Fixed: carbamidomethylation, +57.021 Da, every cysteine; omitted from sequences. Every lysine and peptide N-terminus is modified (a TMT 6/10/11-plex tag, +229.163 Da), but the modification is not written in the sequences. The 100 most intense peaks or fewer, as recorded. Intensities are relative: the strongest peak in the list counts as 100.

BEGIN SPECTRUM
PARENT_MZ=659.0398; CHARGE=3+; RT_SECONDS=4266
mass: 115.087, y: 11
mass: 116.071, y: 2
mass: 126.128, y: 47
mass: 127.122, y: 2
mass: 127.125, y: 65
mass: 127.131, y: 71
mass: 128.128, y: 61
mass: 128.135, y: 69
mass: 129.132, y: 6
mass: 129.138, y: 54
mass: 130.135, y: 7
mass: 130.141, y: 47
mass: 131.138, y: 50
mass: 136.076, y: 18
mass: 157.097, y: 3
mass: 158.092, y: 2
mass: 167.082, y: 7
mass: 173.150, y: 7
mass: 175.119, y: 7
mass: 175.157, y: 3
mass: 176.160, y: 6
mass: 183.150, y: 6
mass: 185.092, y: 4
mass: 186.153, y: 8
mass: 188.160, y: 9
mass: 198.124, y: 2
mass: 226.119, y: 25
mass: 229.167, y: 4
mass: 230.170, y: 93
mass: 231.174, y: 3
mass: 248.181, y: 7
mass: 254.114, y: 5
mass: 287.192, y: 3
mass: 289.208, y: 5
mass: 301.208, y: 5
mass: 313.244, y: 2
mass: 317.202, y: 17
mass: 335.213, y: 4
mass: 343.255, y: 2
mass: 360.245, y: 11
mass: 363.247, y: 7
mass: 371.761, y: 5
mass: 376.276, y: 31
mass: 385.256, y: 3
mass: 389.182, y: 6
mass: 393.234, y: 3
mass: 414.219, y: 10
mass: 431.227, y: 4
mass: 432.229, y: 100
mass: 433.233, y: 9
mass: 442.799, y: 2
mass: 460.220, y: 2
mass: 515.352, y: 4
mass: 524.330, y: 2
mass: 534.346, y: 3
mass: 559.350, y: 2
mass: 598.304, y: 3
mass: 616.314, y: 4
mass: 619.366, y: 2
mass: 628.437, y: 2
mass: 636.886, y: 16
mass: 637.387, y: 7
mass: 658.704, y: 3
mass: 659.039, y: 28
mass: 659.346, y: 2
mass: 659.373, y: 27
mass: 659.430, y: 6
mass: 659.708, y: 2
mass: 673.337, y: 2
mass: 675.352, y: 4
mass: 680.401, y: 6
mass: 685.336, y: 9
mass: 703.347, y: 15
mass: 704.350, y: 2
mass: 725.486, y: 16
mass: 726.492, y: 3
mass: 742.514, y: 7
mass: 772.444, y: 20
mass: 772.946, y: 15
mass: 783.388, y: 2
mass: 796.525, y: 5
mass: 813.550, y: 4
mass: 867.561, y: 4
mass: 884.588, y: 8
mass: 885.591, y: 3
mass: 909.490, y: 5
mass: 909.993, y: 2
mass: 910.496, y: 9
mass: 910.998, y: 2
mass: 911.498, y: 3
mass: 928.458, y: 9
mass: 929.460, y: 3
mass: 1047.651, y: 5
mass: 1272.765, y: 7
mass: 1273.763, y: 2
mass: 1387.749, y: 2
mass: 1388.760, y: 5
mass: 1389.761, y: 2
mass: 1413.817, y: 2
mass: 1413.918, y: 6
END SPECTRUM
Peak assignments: {"376.276": "y1 +K", "742.514": "y4 +PLR", "371.761": "y4++", "813.550": "y5 +A", "884.588": "y6 +A", "442.799": "y6++", "1047.651": "y7 +Y", "524.330": "y7++", "1272.765": "y9 +PQ", "636.886": "y9++", "680.401": "y10++ +S", "772.444": "y12++ +PS", "317.202": "b1 +S", "432.229": "b2 +D", "616.314": "b4 +PS", "703.347": "b5 +S", "928.458": "b7 +PQ", "515.352": "y2-NH3", "628.437": "y3-NH3", "725.486": "y4-NH3", "363.247": "y4-NH3++", "796.525": "y5-NH3", "867.561": "y6-NH3", "414.219": "b2-H2O", "598.304": "b4-H2O", "685.336": "b5-H2O", "289.208": "a1", "675.352": "a5", "659.039": "prec+++", "157.097": "internal PS-CO", "167.082": "internal PS-H2O", "185.092": "internal PS", "198.124": "internal PQ-CO", "226.119": "internal PQ", "389.182": "internal PQY", "460.220": "internal PQYA", "136.076": "imm(Y)", "230.170": "intact tag", "126.128": "tag reporter", "127.122": "tag reporter", "127.125": "tag reporter", "127.131": "tag reporter", "128.128": "tag reporter", "128.135": "tag reporter", "129.132": "tag reporter", "129.138": "tag reporter", "130.135": "tag reporter", "130.141": "tag reporter", "131.138": "tag reporter", "231.174": "intact tag M+1", "433.233": "b2 M+1", "637.387": "y9++ M+1", "659.373": "prec+++ M+1", "659.708": "prec+++ M+2", "704.350": "b5 M+1", "726.492": "y4-NH3 M+1", "772.946": "y12++ M+1", "885.591": "y6 M+1", "929.460": "b7 M+1", "1273.763": "y9 M+1"}
Suggested sequence: SDPSSPQYAAPLRK 99%
PTMs: only the fixed ones
Molecular formula: C82[13C]8H145N21[15N]2O26
Monoisotopic mass: 1974.0940 Da
Error: +1.8 ppm
Share of listed intensity explained: 86%
Bonds covered: 9 of 13
Protein's organism: Emiliania huxleyi
Neutral mass: 1974.098 Da

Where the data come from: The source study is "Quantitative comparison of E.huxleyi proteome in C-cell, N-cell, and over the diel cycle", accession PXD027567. The specimen is from Emiliania huxleyi. Digestion enzyme: trypsin. These are HCD spectra acquired on Q Exactive HF.